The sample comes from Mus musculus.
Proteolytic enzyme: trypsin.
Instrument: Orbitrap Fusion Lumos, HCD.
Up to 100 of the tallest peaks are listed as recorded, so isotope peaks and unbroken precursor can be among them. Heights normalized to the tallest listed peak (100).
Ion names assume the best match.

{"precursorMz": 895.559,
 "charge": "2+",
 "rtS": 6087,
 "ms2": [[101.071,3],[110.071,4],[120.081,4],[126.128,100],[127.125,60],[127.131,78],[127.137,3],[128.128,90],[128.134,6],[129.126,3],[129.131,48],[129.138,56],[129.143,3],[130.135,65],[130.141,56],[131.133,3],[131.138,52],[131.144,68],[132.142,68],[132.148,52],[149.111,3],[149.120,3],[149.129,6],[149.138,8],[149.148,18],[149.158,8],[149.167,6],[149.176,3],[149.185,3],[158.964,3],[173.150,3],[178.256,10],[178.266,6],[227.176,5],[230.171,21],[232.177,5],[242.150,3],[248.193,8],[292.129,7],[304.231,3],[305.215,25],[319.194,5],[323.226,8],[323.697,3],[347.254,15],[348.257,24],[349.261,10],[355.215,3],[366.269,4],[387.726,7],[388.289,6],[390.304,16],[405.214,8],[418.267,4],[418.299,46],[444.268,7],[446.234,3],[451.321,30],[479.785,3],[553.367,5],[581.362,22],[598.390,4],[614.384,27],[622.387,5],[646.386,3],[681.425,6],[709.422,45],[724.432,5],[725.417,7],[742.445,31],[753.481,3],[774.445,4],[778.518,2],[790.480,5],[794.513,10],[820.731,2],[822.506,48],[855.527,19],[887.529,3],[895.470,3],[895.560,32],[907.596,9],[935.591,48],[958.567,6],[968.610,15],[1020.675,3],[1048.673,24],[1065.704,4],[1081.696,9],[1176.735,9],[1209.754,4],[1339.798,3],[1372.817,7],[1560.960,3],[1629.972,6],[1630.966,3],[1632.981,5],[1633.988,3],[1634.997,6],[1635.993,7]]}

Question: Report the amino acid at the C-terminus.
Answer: K = lysine.

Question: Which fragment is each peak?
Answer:
mz,ion
101.071,imm. Q
126.128,tag reporter
127.125,tag reporter
127.131,tag reporter
127.137,tag reporter
128.128,tag reporter
128.134,tag reporter
129.126,tag reporter
129.131,tag reporter
129.138,tag reporter
129.143,tag reporter
130.135,tag reporter
130.141,tag reporter
131.133,tag reporter
131.138,tag reporter
131.144,tag reporter
132.142,tag reporter
132.148,tag reporter
227.176,int. LL
242.150,int. QL
292.129,int. YQ
305.215,cleaved tag
390.304,a1
405.214,int. YQL
418.299,b1
451.321,y1
553.367,a2
581.362,b2
614.384,y2
681.425,a3
709.422,b3
724.432,y3-H2O
725.417,y3-NH3
742.445,y3
794.513,a4
822.506,b4
855.527,y4
895.560,precursor(2+)
907.596,a5
935.591,b5
968.610,y5
1020.675,a6
1048.673,b6
1081.696,y6
1176.735,b7
1209.754,y7
1339.798,b8
1372.817,y8

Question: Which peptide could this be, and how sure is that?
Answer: [TMTpro]-LYQLLIQYK[TMTpro] - 0.99

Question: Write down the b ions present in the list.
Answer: b1, b2, b3, b4, b5, b6, b7 and b8.

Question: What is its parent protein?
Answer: Regulator of microtubule dynamics protein 1 (Rmdn1, Q9DCV4), residues 97 to 105.

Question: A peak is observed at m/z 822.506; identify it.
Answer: You are looking at b4 at m/z 822.506, which corresponds to the first 4 residues (LYQL), charge 1+.

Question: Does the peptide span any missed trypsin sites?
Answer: Zero.